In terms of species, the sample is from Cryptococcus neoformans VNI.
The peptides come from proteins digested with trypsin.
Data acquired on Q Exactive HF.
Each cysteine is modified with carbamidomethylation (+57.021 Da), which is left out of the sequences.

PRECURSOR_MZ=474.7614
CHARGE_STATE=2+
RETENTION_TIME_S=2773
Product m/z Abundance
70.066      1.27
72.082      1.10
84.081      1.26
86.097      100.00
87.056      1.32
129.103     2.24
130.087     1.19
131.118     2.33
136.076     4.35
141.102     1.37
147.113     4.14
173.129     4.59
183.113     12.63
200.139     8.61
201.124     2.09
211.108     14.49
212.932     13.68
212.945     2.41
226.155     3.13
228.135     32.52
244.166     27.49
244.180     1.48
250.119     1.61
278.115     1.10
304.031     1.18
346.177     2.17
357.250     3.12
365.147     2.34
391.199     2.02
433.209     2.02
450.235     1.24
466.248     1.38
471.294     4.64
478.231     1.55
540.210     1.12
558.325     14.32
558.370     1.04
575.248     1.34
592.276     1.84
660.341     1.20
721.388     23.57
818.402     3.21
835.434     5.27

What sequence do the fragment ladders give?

The precursor at m/z 474.7614 with charge 2+ has a neutral mass of 947.508 Da.

With water plus a proton (19.018) as the starting point, the y ladder from the C-terminus reads:
y1 147.113: +128.095 = K
y2 244.166: +97.053 = P
y3 357.250: +113.084 = L/I
y4 471.294: +114.044 = N
y5 558.325: +87.031 = S
y6 721.388: +163.063 = Y
y7 835.434: +114.046 = N
From the last y ion to the intact peptide (MH+): 113.08 = L/I

We read the b series from the N-terminus, starting from a proton (1.007):
b2 228.135: +227.128 = possibly A + R, or L/I + N, or Q + V
b3 391.199: +163.064 = Y
b4 478.231: +87.032 = S
b5 592.276: +114.045 = N
From the last b ion to the whole peptide (MH+ - H2O): 338.23 = a stretch that the mass alone does not identify

Assigned peptide LNYSNLPK, theoretical mass 947.508 Da. Note that the steps do not separate L from I.

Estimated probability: 99%
Identified fragments: [(70.07, "immonium P"), (84.08, "immonium K-NH3"), (86.10, "immonium L/I"), (87.06, "immonium N"), (129.10, "y1-H2O"), (130.09, "y1-NH3"), (136.08, "immonium Y"), (147.11, "y1"), (200.14, "a2"), (211.11, "b2-NH3"), (226.16, "y2-H2O"), (228.14, "b2"), (244.17, "y2"), (250.12, "internal-NY-CO"), (278.12, "internal-NY"), (357.25, "y3"), (365.15, "internal-NYS"), (391.20, "b3"), (450.24, "a4"), (466.25, "precursor-NH3^2"), (471.29, "y4"), (478.23, "b4"), (558.33, "y5"), (575.25, "b5-NH3"), (592.28, "b5"), (721.39, "y6"), (818.40, "y7-NH3"), (835.43, "y7")]